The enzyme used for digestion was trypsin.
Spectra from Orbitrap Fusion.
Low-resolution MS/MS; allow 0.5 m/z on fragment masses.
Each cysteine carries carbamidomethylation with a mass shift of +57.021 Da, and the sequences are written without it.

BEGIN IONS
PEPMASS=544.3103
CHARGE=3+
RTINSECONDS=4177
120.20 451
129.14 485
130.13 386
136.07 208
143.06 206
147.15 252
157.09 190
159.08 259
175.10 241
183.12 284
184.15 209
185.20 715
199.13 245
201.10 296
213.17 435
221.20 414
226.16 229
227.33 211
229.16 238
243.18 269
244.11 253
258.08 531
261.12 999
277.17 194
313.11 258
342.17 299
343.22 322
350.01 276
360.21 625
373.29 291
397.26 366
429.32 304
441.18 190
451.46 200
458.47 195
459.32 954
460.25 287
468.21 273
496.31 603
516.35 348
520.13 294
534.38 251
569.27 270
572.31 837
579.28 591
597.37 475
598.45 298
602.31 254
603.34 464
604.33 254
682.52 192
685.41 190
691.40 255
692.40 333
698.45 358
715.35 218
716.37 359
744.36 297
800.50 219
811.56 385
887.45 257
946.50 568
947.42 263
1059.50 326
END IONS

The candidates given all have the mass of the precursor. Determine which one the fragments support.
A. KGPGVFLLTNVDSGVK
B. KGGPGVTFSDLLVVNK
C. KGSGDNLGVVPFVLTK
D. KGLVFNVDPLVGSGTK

B, which is KGGPGVTFSDLLVVNK.

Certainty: confident, 99%
Explained peaks: imm(F) at 120.20, y_1-H2O at 129.14, y_1 at 147.15, b_5 2+ at 199.13, b_3-NH3 at 226.16, b_3 at 243.18, y_2 at 261.12, y_3-H2O at 342.17, y_6 2+ or y_3-NH3 at 343.22, y_3 at 360.21, b_5 at 397.26, y_4 at 459.32, y_4 iso1 at 460.25, b_6 at 496.31, y_5 at 572.31, b_7 at 597.37, y_6 at 685.41, b_8 at 744.36, y_7 at 800.50, y_8 at 887.45, b_10 at 946.50, b_10 iso1 at 947.42, b_11 at 1059.50